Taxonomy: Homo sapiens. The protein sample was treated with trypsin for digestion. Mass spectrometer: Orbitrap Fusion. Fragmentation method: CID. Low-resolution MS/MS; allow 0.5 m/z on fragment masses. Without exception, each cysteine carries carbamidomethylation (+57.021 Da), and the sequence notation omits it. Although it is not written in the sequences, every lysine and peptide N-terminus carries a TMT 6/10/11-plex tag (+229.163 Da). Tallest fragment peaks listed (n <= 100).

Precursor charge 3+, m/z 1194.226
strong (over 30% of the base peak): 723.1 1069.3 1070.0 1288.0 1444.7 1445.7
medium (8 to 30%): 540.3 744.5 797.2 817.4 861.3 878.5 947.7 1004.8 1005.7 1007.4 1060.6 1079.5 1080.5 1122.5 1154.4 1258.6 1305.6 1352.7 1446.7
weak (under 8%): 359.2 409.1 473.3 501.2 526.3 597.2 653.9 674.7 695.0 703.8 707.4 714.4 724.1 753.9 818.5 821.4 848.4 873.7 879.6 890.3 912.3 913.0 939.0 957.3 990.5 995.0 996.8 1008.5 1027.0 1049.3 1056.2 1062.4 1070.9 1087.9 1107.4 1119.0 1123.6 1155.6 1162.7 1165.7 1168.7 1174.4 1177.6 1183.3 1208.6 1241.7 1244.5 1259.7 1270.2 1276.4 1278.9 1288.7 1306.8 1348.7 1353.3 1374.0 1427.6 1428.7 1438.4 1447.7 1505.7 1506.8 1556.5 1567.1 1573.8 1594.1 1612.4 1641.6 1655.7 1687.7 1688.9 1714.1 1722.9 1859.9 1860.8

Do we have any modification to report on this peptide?
None to report.

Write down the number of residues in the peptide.
30 residues long.

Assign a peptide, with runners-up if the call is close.
RDNSDFDLLTVSETANEPPQDEGNSFNSPR
Confidence in the match: 0.99
Alternatives: none close

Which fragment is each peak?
{"359.2": "y3", "501.2": "b2", "540.3": "b7++", "707.4": "y6", "723.1": "y13++", "744.5": "b11-H2O++", "797.2": "b12++", "817.4": "b5", "818.5": "b5 isotope", "821.4": "y7", "861.3": "b13++ or y8-NH3", "878.5": "y8", "879.6": "y8 isotope", "947.7": "b15++", "995.0": "y18++", "1004.8": "b16++", "1007.4": "y9", "1008.5": "y9 isotope", "1069.3": "b17++", "1079.5": "b7", "1080.5": "b7 isotope", "1087.9": "y20++", "1122.5": "y10", "1123.6": "y10 isotope", "1288.0": "b21++", "1288.7": "b9-NH3", "1305.6": "b9", "1306.8": "b9 isotope", "1427.6": "y13-NH3", "1444.7": "y13", "1445.7": "y13 isotope", "1573.8": "y14", "1687.7": "y15", "1688.9": "y15 isotope", "1859.9": "y17", "1860.8": "y17 isotope"}

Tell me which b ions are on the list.
b2, b5, b7, b9, b12, b15, b16, b17 and b21.

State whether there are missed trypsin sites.
1 missed, following R1.

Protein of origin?
Eukaryotic translation initiation factor 3 subunit D (EIF3D, O15371), residues 281 to 310.

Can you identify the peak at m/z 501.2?
For m/z 501.2, the assignment is b2: the first 2 residues (RD), charge 1+.